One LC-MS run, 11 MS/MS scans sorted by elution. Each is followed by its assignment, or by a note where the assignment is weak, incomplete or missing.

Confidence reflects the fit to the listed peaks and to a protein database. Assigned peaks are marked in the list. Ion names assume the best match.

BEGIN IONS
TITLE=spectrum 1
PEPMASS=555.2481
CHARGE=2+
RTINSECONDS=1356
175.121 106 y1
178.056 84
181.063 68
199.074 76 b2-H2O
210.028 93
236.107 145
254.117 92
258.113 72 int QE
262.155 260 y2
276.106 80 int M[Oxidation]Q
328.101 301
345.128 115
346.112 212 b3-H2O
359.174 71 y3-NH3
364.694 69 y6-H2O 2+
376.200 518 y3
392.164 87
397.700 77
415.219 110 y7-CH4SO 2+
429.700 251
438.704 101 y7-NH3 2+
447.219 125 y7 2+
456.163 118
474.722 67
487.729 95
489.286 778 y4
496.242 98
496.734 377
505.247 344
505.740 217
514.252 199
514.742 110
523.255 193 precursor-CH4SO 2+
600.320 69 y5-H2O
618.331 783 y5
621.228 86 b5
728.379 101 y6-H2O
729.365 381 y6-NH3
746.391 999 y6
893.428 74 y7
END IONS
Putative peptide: [Formyl]-STM[Oxidation]QELNSR (confidence 0.80); S[Formyl]TM[Oxidation]QELNSR (confidence 0.05)
The fragments leave the site open.
Observed mass: 1108.482 Da

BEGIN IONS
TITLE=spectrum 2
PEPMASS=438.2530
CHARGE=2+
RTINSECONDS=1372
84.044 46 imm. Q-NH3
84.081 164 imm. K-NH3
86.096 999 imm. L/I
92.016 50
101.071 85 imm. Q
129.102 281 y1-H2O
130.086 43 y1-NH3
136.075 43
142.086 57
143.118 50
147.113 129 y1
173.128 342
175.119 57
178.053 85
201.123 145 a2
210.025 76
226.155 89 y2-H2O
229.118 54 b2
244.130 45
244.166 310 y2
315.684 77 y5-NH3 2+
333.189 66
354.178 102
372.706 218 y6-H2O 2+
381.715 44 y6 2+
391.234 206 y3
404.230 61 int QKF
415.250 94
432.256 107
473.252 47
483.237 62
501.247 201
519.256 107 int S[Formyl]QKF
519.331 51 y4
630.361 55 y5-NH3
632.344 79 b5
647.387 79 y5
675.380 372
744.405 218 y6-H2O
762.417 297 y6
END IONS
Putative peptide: LS[Formyl]QKFPK (confidence 0.90)
Modifications: formylation on S2; Backbone bonds with an ion: 6 of 6; Observed mass: 874.491 Da

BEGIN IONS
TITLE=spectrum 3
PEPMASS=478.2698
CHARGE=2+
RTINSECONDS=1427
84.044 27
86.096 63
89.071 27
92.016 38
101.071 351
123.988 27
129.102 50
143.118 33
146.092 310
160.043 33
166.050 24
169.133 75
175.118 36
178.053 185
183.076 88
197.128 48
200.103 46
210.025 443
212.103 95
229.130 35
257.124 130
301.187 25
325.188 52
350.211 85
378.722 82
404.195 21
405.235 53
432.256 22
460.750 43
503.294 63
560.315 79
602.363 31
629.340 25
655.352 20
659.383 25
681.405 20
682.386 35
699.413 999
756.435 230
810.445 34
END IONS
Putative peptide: unassigned
Observed mass: 954.525 Da

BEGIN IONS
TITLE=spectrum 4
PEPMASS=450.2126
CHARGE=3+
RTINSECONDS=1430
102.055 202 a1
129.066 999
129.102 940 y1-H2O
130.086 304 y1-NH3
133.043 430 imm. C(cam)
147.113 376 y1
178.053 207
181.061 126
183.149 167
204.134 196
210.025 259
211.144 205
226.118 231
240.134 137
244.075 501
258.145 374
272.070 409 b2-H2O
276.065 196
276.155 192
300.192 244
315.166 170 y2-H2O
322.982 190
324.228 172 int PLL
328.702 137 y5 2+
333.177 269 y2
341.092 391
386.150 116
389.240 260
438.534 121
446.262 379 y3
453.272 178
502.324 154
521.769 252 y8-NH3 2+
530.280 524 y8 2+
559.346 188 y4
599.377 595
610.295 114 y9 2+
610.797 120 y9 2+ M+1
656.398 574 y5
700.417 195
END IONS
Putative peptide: EC[Carbamidomethyl]C[Carbamidomethyl]DKPLLE[Carbamidomethyl]K (confidence 0.45); EC[Carbamidomethyl]C[Carbamidomethyl]D[Carbamidomethyl]KPLLEK (confidence 0.15); EC[Carbamidomethyl]C[Carbamidomethyl]DK[Carbamidomethyl]PLLEK (confidence 0.10)
The fragments leave the site open.
Observed mass: 1347.616 Da

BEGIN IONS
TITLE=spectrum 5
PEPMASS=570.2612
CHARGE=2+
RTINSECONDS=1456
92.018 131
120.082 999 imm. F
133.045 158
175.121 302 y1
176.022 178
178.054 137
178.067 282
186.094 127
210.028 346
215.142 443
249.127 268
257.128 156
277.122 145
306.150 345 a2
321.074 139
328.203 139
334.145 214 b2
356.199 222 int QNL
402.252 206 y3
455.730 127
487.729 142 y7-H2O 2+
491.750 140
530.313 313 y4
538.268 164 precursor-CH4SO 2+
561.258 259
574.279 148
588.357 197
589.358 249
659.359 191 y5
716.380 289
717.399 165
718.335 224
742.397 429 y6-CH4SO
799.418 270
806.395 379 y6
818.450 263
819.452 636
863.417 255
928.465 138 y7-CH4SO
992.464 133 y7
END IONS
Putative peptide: FE[Carbamidomethyl]M[Oxidation]EQNLR (confidence 0.50); FEM[Oxidation]E[Carbamidomethyl]QNLR (confidence 0.15); [Carbamidomethyl]-FEM[Oxidation]EQNLR (confidence 0.10)
The fragments leave the site open.
Observed mass: 1138.508 Da

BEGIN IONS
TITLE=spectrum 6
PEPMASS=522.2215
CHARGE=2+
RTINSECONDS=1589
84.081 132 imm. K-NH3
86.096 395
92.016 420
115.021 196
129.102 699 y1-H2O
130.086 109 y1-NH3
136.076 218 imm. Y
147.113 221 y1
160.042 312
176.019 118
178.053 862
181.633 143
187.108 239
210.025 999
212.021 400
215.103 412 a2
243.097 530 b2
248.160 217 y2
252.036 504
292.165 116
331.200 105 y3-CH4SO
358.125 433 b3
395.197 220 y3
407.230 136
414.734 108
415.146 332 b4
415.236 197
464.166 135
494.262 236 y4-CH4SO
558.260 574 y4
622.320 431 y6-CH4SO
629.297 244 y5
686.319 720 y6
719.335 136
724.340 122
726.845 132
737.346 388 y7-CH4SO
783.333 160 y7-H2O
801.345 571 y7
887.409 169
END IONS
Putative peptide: [Formyl]-DVDGAYM[Oxidation]TK (confidence 0.90)
Modifications: formylation on the N-terminus and oxidation on M7; Backbone bonds with an ion: 7 of 8; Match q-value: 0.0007; Observed mass: 1042.428 Da

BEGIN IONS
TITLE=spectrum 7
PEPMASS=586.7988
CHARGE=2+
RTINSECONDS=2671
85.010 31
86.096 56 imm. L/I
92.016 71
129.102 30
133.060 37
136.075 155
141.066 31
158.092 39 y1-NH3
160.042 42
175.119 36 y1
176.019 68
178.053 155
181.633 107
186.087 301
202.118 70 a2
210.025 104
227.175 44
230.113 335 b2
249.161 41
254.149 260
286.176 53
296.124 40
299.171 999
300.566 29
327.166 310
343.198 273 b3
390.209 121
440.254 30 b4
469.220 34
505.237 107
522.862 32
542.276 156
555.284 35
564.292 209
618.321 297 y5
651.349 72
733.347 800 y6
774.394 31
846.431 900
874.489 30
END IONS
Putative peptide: [Carbamidomethyl]-ATLPDADKER (confidence 0.50)
Observed mass: 1171.583 Da

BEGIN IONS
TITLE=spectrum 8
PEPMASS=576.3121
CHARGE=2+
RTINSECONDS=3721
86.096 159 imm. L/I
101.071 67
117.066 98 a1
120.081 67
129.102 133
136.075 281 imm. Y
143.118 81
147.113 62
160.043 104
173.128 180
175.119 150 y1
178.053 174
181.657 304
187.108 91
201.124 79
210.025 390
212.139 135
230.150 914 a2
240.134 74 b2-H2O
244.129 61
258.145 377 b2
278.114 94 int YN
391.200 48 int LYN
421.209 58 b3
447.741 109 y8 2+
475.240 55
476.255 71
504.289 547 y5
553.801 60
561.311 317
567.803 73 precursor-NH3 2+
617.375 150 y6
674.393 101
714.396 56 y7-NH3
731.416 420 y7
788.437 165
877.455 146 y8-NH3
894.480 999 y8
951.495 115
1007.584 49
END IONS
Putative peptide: [Carbamidomethyl]-SLYNLGGSKR (confidence 0.75)
Observed mass: 1150.610 Da

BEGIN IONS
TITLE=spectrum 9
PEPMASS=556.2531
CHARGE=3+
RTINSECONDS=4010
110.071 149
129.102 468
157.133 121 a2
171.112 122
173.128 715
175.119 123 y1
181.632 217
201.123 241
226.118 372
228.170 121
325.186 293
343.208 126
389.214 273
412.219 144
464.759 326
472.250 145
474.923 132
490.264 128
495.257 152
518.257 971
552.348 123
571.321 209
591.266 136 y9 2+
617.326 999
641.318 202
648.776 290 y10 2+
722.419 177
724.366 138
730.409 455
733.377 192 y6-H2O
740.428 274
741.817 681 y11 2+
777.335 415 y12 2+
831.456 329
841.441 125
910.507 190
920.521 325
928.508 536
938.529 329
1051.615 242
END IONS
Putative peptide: IAWDD[Carbamidomethyl]EETRDGFR (confidence 0.10); IAWDDE[Carbamidomethyl]ETRDGFR (confidence 0.10); IAWDDEE[Carbamidomethyl]TRDGFR (confidence 0.10); IAWDDEETRD[Carbamidomethyl]GFR (confidence 0.10)
The fragments leave the site open.
Observed mass: 1665.737 Da

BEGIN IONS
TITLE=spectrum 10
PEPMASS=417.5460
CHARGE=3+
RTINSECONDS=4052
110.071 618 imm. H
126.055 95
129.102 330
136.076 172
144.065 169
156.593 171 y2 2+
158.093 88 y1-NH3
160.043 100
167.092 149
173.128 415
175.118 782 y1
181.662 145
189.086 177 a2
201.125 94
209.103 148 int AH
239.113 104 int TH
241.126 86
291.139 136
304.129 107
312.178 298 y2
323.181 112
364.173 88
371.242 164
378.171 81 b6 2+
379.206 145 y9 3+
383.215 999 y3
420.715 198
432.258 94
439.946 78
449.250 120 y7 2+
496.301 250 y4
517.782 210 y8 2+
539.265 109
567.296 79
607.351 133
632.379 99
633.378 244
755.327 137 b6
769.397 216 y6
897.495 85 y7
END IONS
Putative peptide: DTHKSE[Carbamidomethyl]IAHR (confidence 0.70)
Observed mass: 1249.616 Da

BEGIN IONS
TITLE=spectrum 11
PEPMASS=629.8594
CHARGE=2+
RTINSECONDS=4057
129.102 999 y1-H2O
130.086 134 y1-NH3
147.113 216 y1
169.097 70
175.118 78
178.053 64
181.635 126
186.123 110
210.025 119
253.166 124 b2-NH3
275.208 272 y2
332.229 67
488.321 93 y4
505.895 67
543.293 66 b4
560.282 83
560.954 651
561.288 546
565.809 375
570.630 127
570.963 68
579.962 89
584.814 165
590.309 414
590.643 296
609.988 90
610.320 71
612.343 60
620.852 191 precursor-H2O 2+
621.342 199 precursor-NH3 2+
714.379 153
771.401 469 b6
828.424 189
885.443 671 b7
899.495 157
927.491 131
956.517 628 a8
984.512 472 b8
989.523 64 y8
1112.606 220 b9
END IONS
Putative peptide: LRSE[Carbamidomethyl]IDNVKK (confidence 0.60); LRSEID[Carbamidomethyl]NVKK (confidence 0.10)
The fragments leave the site open.
Observed mass: 1257.704 Da

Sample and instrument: The sample was prepared from Mus musculus. Conditions of this sample: material: keratinocytes; genotype: Cre-inducible TurboID-MAP3K1 transgenic. The protease here was trypsin. Mass spectrometer Orbitrap Eclipse, fragmentation HCD.